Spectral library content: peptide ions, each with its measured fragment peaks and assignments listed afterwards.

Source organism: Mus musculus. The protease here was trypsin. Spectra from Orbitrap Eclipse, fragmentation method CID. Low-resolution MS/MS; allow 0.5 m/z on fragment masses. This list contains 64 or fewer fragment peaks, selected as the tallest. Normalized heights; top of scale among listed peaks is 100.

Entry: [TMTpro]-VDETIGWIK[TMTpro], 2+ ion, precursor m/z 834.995
376.18[14] a1
404.33[16] b1 or y4 2+
451.38[54] y1
452.42[20] y1 M+1
519.32[26] b2
564.40[19] y2
565.48[9] y2 M+1
609.32[16]
638.42[19]
648.38[8] b3
736.37[9]
749.44[20] b4
750.39[27] y3
751.47[32]
768.48[8]
772.53[20]
774.12[9]
776.15[9]
793.22[14]
805.43[8]
806.52[8]
807.47[36] y4
808.55[52]
813.79[36]
817.26[15]
818.54[10]
826.36[22]
862.42[27] b5
863.53[17] b5 M+1
898.46[23]
904.63[10]
919.51[35] b6
920.51[28]
921.55[25]
1000.11[8]
1021.54[10] y6
1022.61[9]
1032.61[27]
1061.63[25]
1078.60[13]
1105.56[15] b7
1106.59[25]
1107.63[9]
1150.72[18] y7
1151.54[22]
1195.55[22]
1218.51[17] b8
1219.60[50]
1220.73[10]
1265.44[8]
1266.67[32]
1294.70[15]
1365.57[8]
1437.82[10]
1438.78[12]
1440.76[11]
1508.84[33]
1509.81[54]
1510.86[100]
1512.01[16]
1512.81[15]
1513.73[33]
1514.69[52]
1515.88[45]
Estimated confidence: 99%